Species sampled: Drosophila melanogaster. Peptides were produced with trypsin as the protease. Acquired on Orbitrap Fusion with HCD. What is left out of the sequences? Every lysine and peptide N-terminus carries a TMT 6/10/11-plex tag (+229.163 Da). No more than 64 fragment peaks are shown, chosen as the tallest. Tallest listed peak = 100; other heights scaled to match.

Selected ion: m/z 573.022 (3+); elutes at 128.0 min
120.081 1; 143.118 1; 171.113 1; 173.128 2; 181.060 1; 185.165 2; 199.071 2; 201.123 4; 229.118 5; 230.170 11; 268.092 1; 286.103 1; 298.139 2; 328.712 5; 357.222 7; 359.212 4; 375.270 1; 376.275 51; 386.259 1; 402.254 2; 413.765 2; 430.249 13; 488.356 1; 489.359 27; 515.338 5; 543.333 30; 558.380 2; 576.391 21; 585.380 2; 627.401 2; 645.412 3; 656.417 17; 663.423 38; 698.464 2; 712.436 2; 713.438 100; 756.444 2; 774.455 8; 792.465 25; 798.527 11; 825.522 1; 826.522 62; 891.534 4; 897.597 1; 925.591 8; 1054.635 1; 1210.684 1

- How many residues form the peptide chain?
  12 amino acid residues.

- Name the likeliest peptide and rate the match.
  EAILGLVESSLK [very high, 99%]

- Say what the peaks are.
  {"LG-CO internal": 143.12, "LG internal": 171.11, "SL-CO internal": 173.13, "SL internal": 201.12, "VE internal": 229.12, "tag ion": 230.17, "b1": 359.21, "y1": 376.28, "a2": 402.25, "b2": 430.25, "y2": 489.36, "a3": 515.34, "b3": 543.33, "y3-H2O": 558.38, "y3": 576.39, "y4-H2O": 645.41, "b4": 656.42, "y4": 663.42, "b5": 713.44, "y5-H2O": 774.46, "y5": 792.47, "a6": 798.53, "b6": 826.52, "y6": 891.53, "a7": 897.60, "b7": 925.59, "b8": 1054.64, "b10-H2O": 1210.68}

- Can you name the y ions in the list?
  y1, y2, y3, y4, y5 and y6.

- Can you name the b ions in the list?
  b1, b2, b3, b4, b5, b6, b7 and b8.

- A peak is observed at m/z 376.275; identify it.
  The ion observed at m/z 376.275 is y1. It represents the last residue (K), charge 1+.